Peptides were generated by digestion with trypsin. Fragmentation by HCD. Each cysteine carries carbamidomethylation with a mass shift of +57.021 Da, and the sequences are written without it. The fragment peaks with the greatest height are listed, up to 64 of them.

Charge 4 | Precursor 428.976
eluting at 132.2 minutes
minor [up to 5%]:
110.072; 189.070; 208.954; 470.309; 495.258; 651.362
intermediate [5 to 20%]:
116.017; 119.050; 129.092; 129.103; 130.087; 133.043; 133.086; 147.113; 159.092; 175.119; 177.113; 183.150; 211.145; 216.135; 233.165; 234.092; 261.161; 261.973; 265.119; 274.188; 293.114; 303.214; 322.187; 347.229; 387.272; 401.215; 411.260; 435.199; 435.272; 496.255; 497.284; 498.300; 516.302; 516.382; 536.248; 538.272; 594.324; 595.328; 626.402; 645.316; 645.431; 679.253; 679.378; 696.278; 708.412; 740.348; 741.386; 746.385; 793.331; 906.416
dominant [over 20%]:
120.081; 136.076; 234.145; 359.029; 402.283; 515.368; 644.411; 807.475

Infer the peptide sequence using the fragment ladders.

A precursor at m/z 428.976 with charge 4+ means a neutral mass of 1711.875 Da.

y series from the C-terminal end, starting value H2O + H+ (19.018):
y1 147.113: +128.095 = K
y2 303.214: +156.101 = R
y3 402.283: +99.069 = V
y4 515.368: +113.085 = L/I
y5 644.411: +129.043 = E
y6 807.475: +163.064 = Y
Delta (MH+ - last y): 905.41 = residues not identified by this step

Starting from a proton (1.007), the b series reads from the N-terminus:
b(n) 696.278: +695.271 = residues not identified by this step
b(n) 793.331: +97.053 = P
b(n) 906.416: +113.085 = L/I

Reading, N- to C-terminus: <695.271>PLYELVRK (unresolved stretches are given as masses). L is written for L/I.

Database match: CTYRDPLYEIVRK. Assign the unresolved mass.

695.271 Da is C(cam)TYRD, whose residues add up to 695.270.
The whole peptide comes to 1711.872 Da, against 1711.875 measured.

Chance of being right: 0.99
Fragment matches: 129.103 y1-H2O, 130.087 y1-NH3, 133.043 a1, 136.076 imm Y, 147.113 y1, 183.150 int(PL-CO), 211.145 int(PL), 234.092 a2, 265.119 int(TY), 293.114 int(YE), 303.214 y2, 402.283 y3, 435.199 int(YRD), 515.368 y4, 536.248 int(TYRD), 626.402 y5-H2O, 644.411 y5, 679.253 b5-NH3, 696.278 b5, 793.331 b6, 807.475 y6, 906.416 b7